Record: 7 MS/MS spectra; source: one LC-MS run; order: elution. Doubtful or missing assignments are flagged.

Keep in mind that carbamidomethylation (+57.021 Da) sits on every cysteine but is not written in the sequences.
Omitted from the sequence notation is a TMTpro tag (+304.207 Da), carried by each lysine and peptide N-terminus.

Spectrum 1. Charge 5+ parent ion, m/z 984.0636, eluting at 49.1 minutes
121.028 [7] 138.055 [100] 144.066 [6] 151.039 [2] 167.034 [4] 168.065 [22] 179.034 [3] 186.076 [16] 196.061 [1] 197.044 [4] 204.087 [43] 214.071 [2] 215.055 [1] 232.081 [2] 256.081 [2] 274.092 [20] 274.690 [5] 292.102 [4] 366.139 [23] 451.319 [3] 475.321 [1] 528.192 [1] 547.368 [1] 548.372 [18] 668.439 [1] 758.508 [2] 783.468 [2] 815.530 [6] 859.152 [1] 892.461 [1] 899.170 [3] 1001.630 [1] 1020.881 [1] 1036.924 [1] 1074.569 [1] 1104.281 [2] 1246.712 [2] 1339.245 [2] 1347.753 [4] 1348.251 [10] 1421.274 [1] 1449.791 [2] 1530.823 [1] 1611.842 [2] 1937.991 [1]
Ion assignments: 451.319 y1 | 548.372 y2 | 274.690 y2^2 | 758.508 y4 | 815.530 y5 | 1001.630 y7 | 668.439 b3 | 138.055 HexNAc fragment oxonium | 144.066 HexNAc fragment oxonium | 168.065 HexNAc-2H2O oxonium | 186.076 HexNAc-H2O oxonium | 204.087 HexNAc oxonium | 274.092 NeuAc-H2O oxonium | 292.102 NeuAc oxonium | 366.139 HexHexNAc oxonium | 528.192 Hex2HexNAc oxonium | 1074.569 Y4^3 | 1347.753 Y1^2 | 1348.251 Y1^2 isotope
Peptide candidates:
1. LHINHNNLTESVGPLPK carrying about 2425 Da of N-glycan of unsettled composition (90%)
Precursor neutral mass: 4915.282 Da

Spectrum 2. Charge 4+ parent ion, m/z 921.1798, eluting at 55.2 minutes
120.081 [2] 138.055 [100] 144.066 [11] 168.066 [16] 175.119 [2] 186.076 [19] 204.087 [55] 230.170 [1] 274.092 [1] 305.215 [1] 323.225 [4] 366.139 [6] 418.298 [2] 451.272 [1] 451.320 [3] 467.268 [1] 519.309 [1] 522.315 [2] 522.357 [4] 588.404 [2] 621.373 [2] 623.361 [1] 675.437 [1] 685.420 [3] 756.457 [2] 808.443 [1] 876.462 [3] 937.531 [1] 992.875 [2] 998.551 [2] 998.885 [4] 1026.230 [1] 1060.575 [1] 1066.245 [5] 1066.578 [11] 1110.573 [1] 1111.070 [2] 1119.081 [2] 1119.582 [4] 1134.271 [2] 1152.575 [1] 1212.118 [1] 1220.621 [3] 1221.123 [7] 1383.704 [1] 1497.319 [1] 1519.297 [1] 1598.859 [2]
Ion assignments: 451.320 y1 | 522.357 y2 | 685.420 y3 | 756.457 y4 | 519.309 b2 | 876.462 b5 | 1152.575 b7 | 138.055 HexNAc fragment oxonium | 144.066 HexNAc fragment oxonium | 168.066 HexNAc-2H2O oxonium | 186.076 HexNAc-H2O oxonium | 204.087 HexNAc oxonium | 366.139 HexHexNAc oxonium | 1119.081 Y0^2 | 1220.621 Y1^2 | 120.081 imm F | 305.215 whole tag | 1119.582 Y0^2 isotope | 1221.123 Y1^2 isotope
Peptide candidates:
1. VDLEDFENNTAYAK, glycosylated (about 1445 Da of glycan, composition uncertain) (90%)
Precursor neutral mass: 3680.690 Da

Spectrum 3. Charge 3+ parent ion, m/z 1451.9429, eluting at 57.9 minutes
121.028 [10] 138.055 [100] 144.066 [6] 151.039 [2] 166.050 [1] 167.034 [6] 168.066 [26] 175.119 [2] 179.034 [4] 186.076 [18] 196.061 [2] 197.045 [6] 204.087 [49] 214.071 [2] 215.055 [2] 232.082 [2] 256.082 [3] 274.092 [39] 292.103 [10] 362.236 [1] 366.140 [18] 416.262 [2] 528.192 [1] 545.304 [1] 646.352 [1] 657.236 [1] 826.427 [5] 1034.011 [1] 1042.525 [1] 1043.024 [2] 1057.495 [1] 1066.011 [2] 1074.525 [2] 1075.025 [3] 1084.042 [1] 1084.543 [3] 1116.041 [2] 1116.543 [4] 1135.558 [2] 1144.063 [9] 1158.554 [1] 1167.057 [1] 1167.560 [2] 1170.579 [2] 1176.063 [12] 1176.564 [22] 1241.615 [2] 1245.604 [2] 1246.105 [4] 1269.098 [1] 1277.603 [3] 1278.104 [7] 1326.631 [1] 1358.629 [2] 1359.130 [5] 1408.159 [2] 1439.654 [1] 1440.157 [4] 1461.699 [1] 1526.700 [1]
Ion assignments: 175.119 y1 | 416.262 y3 | 545.304 y4 | 646.352 y5 | 362.236 b1 | 826.427 b5 | 1057.495 b7 | 1170.579 b8 | 1241.615 b9 | 1074.525 y9-NH3 | 138.055 HexNAc fragment oxonium | 144.066 HexNAc fragment oxonium | 168.066 HexNAc-2H2O oxonium | 186.076 HexNAc-H2O oxonium | 204.087 HexNAc oxonium | 274.092 NeuAc-H2O oxonium | 292.103 NeuAc oxonium | 366.140 HexHexNAc oxonium | 528.192 Hex2HexNAc oxonium | 657.236 HexHexNAcNeuAc oxonium | 1176.063 Y1^2 | 1277.603 Y2^2 | 1358.629 Y3^2 | 1439.654 Y4^2 | 1176.564 Y1^2 isotope | 1278.104 Y2^2 isotope | 1359.130 Y3^2 isotope | 1440.157 Y4^2 isotope
Peptide candidates:
1. GTFTDCALAN(+2204.77)M(+15.99)TEQIR selected as M+1 (90%)
Calculated monoisotopic mass: 4351.8036 Da | Share of listed intensity explained: 80% | From protein: Collagen alpha-2(VI) chain (COL6A2, P12110) | Precursor neutral mass: 4352.807 Da (M+1 peak)

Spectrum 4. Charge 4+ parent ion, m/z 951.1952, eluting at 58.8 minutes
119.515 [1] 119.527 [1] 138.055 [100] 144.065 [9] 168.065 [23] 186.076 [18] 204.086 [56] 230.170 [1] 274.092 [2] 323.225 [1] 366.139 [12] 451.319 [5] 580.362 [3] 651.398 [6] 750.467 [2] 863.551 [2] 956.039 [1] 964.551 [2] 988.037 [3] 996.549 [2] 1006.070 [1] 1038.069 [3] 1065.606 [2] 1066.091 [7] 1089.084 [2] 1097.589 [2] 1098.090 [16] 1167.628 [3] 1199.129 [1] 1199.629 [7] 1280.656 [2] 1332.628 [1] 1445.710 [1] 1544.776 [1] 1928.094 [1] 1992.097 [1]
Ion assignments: 451.319 y1 | 580.362 y2 | 651.398 y3 | 750.467 y4 | 863.551 y5 | 1065.606 y7 | 138.055 HexNAc fragment oxonium | 144.065 HexNAc fragment oxonium | 168.065 HexNAc-2H2O oxonium | 186.076 HexNAc-H2O oxonium | 204.086 HexNAc oxonium | 366.139 HexHexNAc oxonium | 996.549 Y0^2 | 1098.090 Y1^2 | 1199.629 Y2^2 | 1280.656 Y3^2 | 1992.097 Y0
Peptide candidates:
1. NM(+15.99)TLFSDLVAEK, glycosylated (about 1810 Da of glycan, composition uncertain) (90%)
Precursor neutral mass: 3800.752 Da

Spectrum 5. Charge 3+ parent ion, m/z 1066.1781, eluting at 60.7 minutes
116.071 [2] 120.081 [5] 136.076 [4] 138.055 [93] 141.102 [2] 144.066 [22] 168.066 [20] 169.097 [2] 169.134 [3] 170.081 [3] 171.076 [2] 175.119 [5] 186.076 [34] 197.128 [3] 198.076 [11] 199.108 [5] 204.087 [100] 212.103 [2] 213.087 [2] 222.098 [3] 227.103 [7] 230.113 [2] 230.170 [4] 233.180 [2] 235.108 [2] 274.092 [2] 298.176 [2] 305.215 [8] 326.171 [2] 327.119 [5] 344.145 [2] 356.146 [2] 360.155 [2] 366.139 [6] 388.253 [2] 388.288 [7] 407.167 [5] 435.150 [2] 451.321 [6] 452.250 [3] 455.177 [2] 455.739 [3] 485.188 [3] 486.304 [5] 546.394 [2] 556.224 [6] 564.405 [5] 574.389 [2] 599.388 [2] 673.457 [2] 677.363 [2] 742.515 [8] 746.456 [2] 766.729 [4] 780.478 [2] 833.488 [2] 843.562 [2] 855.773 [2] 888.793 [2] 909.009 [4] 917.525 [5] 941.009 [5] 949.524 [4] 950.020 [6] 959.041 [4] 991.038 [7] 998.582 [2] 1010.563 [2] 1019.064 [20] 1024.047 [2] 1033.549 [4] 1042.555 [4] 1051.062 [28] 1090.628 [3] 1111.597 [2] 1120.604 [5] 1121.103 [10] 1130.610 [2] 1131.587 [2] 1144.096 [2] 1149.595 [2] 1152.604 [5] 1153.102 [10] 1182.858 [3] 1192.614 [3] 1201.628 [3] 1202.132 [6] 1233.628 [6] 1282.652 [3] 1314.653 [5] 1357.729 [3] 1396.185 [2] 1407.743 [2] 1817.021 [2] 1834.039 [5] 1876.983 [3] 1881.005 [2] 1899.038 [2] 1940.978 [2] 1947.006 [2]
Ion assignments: 175.119 y1 | 486.304 y4 | 599.388 y5 | 746.456 y6 | 833.488 y7 | 1090.628 y10 | 452.250 b1 | 138.055 HexNAc fragment oxonium | 144.066 HexNAc fragment oxonium | 168.066 HexNAc-2H2O oxonium | 186.076 HexNAc-H2O oxonium | 204.087 HexNAc oxonium | 366.139 HexHexNAc oxonium | 949.524 Y0^2 | 1051.062 Y1^2 | 1233.628 Y3^2 | 1314.653 Y4^2 | 199.108 int(PT) | 235.108 int(SF) | 120.081 imm F | 305.215 whole tag | 950.020 Y0^2 isotope
Peptide candidates:
1. M(+15.99)IEN(+1298.48)GSLSFLPTLR (90%)
Calculated monoisotopic mass: 3195.5063 Da | Share of listed intensity explained: 57% | From protein: Biglycan (BGN, P21810) | Precursor neutral mass: 3195.512 Da

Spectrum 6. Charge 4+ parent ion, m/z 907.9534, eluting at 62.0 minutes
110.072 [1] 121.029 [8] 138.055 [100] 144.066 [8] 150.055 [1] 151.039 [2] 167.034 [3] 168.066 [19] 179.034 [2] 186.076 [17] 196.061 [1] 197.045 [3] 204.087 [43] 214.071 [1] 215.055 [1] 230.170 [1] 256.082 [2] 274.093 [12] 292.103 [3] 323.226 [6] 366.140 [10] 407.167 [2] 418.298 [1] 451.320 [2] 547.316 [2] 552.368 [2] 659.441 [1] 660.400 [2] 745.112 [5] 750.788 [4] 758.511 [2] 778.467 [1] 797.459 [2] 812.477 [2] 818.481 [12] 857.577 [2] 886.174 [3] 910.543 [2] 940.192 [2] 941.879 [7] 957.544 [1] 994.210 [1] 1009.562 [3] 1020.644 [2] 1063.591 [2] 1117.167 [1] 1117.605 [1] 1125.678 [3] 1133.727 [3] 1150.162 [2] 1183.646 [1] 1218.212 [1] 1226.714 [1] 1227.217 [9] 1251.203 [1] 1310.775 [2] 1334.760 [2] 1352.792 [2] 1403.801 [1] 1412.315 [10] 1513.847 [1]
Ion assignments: 451.320 y1 | 552.368 y2 | 418.298 b1 | 659.441 b3 | 758.511 b4 | 857.577 b5 | 1020.644 b6 | 1133.727 b7 | 138.055 HexNAc fragment oxonium | 144.066 HexNAc fragment oxonium | 168.066 HexNAc-2H2O oxonium | 186.076 HexNAc-H2O oxonium | 204.087 HexNAc oxonium | 366.140 HexHexNAc oxonium | 750.788 Y0^3 | 818.481 Y1^3 | 886.174 Y2^3 | 940.192 Y3^3 | 994.210 Y4^3 | 1125.678 Y0^2 | 1227.217 Y1^2 | 110.072 imm H
Peptide candidates:
1. LLQVVYLHSNNITK plus an N-glycan near 1378 Da; its composition is open (90%)
Precursor neutral mass: 3627.784 Da

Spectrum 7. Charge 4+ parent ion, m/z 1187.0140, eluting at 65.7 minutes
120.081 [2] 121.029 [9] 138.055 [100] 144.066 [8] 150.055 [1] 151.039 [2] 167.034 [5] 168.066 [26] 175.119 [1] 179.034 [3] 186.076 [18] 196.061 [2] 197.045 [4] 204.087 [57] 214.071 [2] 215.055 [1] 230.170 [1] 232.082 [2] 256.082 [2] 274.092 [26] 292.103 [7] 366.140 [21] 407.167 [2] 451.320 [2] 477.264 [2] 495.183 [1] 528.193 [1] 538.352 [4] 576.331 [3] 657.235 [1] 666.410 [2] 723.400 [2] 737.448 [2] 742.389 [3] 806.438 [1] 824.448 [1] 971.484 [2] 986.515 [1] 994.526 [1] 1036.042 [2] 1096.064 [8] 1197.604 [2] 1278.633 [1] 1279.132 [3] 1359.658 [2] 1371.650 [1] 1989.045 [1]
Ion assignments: -
Peptide candidates: no confident match
Precursor neutral mass: 4744.027 Da

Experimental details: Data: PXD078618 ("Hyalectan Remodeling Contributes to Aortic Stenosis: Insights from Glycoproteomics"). Organism: Homo sapiens. The sample: material: aortic valve leaflet; extract: guanidine HCl extract, glycopeptide enriched (HILIC-Z); multiplexed groups: control valve, noncalcified and calcified regions of diseased valve, pooled reference. The enzyme used for digestion was trypsin. The measurements used Orbitrap Ascend as the mass spectrometer and HCD for fragmentation.